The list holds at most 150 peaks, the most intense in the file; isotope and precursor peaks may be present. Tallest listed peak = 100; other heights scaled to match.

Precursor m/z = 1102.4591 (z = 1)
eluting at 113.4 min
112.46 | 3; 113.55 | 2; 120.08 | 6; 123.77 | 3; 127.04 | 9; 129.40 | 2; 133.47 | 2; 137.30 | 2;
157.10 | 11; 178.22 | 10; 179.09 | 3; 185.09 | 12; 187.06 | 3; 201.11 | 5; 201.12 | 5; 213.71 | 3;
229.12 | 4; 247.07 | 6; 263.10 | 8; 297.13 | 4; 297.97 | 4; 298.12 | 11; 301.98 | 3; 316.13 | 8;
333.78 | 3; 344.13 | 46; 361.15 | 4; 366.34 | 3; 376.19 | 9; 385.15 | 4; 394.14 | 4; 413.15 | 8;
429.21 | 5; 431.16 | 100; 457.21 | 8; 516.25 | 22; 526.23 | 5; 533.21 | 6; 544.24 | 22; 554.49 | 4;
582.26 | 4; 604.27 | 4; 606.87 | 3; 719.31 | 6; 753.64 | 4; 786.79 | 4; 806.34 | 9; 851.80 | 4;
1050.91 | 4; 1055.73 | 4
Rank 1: SPMDIFDMF
Est. probability: 99%
Other candidates: -
Formula: C50H71N9O15S2 | Monoisotopic mass: 1101.4511 Da | Mass error: +0.7 ppm | Explained intensity: 72% | Bond coverage: 5 of 8
Interpreted peaks: 297.13 -> y2, 185.09 -> b2, 316.13 -> b3, 431.16 -> b4, 544.24 -> b5, 806.34 -> b7, 394.14 -> y3-18, 413.15 -> b4-18, 526.23 -> b5-18, 157.10 -> a2, 516.25 -> a5, 201.12 -> DI-28 internal, 229.12 -> DI internal, 247.07 -> MD internal, 263.10 -> FD internal, 344.13 -> PMD internal, 376.19 -> DIF internal, 457.21 -> PMDI internal, 604.27 -> PMDIF internal, 719.31 -> PMDIFD internal, 120.08 -> immonium F

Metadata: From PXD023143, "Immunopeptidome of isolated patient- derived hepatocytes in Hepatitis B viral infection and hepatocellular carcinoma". organism=Homo sapiens. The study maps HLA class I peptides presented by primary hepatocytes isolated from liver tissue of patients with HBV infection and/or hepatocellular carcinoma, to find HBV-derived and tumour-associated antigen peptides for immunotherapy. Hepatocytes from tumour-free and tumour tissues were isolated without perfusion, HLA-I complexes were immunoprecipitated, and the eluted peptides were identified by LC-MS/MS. No protease was used to prepare these peptides. For these measurements the instrument was Orbitrap Fusion Lumos and fragmentation was done by HCD.